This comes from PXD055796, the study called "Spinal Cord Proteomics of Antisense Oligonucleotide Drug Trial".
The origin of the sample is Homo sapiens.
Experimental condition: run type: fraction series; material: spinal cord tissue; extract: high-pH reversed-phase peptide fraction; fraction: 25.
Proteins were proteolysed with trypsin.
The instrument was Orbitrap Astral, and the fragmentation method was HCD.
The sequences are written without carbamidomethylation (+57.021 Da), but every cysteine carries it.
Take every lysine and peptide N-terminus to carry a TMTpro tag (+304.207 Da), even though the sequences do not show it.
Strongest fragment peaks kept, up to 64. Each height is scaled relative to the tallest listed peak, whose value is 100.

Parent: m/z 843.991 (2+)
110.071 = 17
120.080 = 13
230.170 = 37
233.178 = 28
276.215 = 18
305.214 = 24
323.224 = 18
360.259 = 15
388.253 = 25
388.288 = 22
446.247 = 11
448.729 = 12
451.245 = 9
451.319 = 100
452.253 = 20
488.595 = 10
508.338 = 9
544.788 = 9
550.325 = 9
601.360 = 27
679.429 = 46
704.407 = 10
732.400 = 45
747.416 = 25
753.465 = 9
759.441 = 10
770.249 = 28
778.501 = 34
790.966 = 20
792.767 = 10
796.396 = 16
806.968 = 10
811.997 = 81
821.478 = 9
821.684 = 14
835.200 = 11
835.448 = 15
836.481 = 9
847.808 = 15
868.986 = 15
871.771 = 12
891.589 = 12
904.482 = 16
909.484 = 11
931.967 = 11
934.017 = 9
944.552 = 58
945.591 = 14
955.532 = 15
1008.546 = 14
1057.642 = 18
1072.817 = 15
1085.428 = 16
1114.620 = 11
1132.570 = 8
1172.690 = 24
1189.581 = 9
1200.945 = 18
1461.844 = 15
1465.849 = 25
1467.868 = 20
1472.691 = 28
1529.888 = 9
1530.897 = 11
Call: M[+15.9949]VNMIVLDK (firm)
Molecular formula: C62[13C]14H133N13[15N]4O20S2
Bond coverage: 5 of 8
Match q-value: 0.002
Taxon: Homo sapiens
Neutral mass: 1685.967 Da
Termini: one end was not made by the enzyme
Residues whose order the peaks leave open: V2-M4, L7-D8
Labelled peaks: 305.214 (tag ion) | 451.319 (y1) | 452.253 (b1) | 601.360 (b3-CH4SO) | 679.429 (y3) | 732.400 (b4-CH4SO) | 778.501 (y4) | 796.396 (b4) | 811.997 (parent-CH4SO++) | 891.589 (y5) | 909.484 (b5) | 944.552 (b6-CH4SO) | 1008.546 (b6) | 1057.642 (b7-CH4SO)